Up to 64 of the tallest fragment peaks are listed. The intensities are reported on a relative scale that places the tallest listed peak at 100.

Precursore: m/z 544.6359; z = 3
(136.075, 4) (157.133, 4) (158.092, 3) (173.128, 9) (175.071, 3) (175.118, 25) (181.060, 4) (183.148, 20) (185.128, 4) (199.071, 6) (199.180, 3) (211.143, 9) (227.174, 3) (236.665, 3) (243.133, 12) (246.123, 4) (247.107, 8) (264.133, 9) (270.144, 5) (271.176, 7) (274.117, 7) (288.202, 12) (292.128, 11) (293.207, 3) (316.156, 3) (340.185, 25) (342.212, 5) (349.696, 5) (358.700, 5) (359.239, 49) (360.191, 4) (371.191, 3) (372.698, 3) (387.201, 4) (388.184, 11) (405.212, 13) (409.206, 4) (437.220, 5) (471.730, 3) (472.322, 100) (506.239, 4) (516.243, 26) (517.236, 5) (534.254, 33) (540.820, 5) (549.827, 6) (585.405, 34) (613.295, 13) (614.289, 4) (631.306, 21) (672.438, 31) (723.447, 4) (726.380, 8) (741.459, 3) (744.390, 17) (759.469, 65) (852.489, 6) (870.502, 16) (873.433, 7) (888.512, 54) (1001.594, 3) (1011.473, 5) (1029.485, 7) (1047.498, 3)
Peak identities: Y immonium at 136.075; internal LA-CO at 157.133; y1-NH3 at 158.092; internal SS at 175.071; y1 at 175.118; internal PI-CO at 183.148; internal LA at 185.128; internal IL-CO at 199.180; internal PI at 211.143; internal IL at 227.174; y4 2+ at 236.665; internal LE at 243.133; a2 at 264.133; y2-NH3 at 271.176; b2-H2O at 274.117; y2 at 288.202; b2 at 292.128; y5 2+ at 293.207; internal LEP at 340.185; y3-NH3 at 342.212; y3 at 359.239; b3-H2O at 387.201; b3-NH3 at 388.184; b3 at 405.212; y4 at 472.322; b4-H2O at 516.243; b4 at 534.254; y10-H2O 2+ at 540.820; y10 2+ at 549.827; y5 at 585.405; b5-H2O at 613.295; b5 at 631.306; y6 at 672.438; b6-H2O at 726.380; y7-H2O at 741.459; b6 at 744.390; y7 at 759.469; y8-H2O at 870.502; b7 at 873.433; y8 at 888.512; y9 at 1001.594; b9-H2O at 1029.485; b9 at 1047.498
Match: QYLEPIESSILAIR
Confidence: very high, 99%
Runners-up: none in contention
Modifications: none
Calculated mass: 1630.8930 Da
Mass error: -4.4 ppm
Explained intensity: 88%
Protein match: DUF3108 domain-containing protein (NVIE_027780, A0A060HPJ0)
Location: 125-138
Protein's organism: Nitrososphaera viennensis

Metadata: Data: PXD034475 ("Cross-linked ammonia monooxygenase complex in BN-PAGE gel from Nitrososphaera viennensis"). The sample comes from Nitrososphaera viennensis EN76. Sample details: strain: EN76; material: membrane protein complex (ammonia monooxygenase band); treatment: DSSO cross-linking; medium: freshwater medium with ammonium chloride and pyruvate, continuous culture; extract: DDM membrane extract, BN-PAGE band 7. The proteins were cleaved with trypsin. Fragment spectra were generated by HCD and measured on Q Exactive HF.